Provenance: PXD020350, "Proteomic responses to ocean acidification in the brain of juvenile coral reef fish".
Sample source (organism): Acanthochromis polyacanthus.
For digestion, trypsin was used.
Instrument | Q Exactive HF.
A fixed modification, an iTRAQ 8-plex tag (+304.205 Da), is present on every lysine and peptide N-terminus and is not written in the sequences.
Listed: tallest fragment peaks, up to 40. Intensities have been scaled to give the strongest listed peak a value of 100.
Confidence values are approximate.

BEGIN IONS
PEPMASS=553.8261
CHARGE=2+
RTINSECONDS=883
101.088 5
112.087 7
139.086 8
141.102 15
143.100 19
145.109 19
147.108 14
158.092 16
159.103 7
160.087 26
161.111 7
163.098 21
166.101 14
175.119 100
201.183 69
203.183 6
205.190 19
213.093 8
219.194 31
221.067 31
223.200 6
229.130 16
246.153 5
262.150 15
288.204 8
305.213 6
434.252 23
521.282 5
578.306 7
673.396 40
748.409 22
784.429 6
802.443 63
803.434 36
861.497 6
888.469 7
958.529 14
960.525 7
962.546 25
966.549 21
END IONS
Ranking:
1. ESGIGLAR [confident]
Modifications: only the fixed ones
Formula: C40[13C]7H83N14[15N]O15
Explained intensity: 33%
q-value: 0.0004
Source protein: Ras-related protein Rap-1b (A0A3Q1ES98)
Protein's organism: Acanthochromis polyacanthus
Precursor neutral mass: 1105.638 Da
Peak identities: immonium R-NH3 at 112.087, y1-NH3 at 158.092, y1 at 175.119, y2-NH3 at 229.130, y2 at 246.153, cleaved tag at 305.213, b1 at 434.252, b2 at 521.282, b3 at 578.306, y7 at 673.396, b5 at 748.409, b6 at 861.497